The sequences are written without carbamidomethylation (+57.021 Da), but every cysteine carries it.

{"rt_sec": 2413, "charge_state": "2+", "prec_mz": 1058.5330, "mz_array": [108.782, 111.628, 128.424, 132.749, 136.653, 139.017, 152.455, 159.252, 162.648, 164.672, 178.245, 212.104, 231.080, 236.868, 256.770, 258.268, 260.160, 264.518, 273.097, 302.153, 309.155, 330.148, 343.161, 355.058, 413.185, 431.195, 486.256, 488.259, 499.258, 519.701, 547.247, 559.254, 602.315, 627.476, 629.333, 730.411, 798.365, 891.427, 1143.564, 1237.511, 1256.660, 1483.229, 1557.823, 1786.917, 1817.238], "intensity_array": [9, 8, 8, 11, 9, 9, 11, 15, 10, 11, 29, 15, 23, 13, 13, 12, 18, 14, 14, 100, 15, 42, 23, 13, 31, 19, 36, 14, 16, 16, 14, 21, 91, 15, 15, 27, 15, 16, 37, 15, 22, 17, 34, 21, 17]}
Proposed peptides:
1. [Delta:H(2)C(2)]-M[Oxidation]GVTQSTILSYYKPTQEK (confidence 0.40)
Precursor neutral mass: 2115.051 Da
Interpreted peaks: 602.315 is y5, 730.411 is y6, 1143.564 is y9, 1256.660 is y10, 1557.823 is y13, 1786.917 is y15, 231.080 is b2, 330.148 is b3, 431.195 is b4, 559.254 is b5, 413.185 is b4-H2O, 302.153 is a3

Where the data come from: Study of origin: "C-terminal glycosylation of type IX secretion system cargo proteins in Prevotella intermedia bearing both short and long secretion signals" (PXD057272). The sample was taken from Prevotella intermedia ATCC 25611 = DSM 20706. The sample: strain: ATCC 25611; medium: brain-heart infusion and tryptic soy broth with hemin, vitamin K and cysteine; time: 24 h growth. Protein cleavage by trypsin. The spectra were recorded on Orbitrap Fusion Lumos.